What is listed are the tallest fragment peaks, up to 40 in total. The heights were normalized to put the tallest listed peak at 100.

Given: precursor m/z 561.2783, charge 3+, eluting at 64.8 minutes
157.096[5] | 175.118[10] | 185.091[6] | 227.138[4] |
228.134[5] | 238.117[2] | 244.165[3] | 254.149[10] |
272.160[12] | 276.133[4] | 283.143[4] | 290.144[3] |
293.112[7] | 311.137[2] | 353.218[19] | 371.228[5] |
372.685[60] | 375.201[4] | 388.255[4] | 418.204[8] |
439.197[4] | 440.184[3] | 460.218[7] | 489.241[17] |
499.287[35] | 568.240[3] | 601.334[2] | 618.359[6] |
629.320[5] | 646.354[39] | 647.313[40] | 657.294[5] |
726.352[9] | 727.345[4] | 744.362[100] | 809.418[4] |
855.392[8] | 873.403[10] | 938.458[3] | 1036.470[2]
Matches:
- (cam)-LTVQFYEPSAAQDR (moderate)
Precursor neutral mass: 1680.813 Da
Annotation:
744.362  y7
372.685  y7 2+
647.313  y6
646.354  b5
499.287  b4
353.218  b3-H2O
489.241  y4
272.160  b2
175.118  y1
254.149  b2-H2O
873.403  y8
726.352  y7-H2O
418.204  y3
855.392  y8-H2O
293.112  int. YE
185.091  int. PS
618.359  a5
228.134  int. VQ
371.228  b3
157.096  int. PS-CO
375.201  int. VQF
809.418  b6
439.197  int. QFY
276.133  int. QF
283.143  int. FY-CO
244.165  a2
568.240  int. QFYE
290.144  y2
938.458  b7
440.184  int. FYE
311.137  int. FY
1036.470  y9

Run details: The sample material stems from Arabidopsis thaliana. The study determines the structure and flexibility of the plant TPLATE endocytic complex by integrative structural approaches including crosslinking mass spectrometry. Digestion protease: trypsin.